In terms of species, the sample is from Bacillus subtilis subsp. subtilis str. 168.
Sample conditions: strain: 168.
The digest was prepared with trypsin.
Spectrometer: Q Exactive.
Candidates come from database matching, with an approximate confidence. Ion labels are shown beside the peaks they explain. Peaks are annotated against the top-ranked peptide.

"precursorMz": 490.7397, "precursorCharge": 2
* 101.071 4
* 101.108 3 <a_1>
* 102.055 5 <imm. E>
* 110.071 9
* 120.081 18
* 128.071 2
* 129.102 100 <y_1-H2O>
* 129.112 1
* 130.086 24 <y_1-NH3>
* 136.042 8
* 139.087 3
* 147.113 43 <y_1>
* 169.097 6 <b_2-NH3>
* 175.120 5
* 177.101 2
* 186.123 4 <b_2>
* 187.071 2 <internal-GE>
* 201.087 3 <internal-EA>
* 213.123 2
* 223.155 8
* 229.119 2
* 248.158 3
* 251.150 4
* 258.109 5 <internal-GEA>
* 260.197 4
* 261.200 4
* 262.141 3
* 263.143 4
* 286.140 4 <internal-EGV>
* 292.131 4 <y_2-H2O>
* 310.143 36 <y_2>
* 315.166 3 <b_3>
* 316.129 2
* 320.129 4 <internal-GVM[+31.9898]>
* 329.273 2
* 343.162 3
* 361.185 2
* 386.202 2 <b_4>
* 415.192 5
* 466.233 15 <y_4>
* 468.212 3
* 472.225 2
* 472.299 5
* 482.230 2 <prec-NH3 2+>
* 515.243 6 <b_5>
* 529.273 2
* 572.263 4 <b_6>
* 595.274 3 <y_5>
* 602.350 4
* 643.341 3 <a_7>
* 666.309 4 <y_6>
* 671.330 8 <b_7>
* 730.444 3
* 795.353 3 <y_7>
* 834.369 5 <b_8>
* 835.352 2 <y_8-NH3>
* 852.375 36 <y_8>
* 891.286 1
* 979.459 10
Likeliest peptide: KGEAEGVM[+31.9898]K
Estimated confidence: probable, 90%
Could also be: none in contention
Intensity explained: 73% | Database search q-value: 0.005 | Species: Bacillus subtilis | Measured neutral mass: 979.465 Da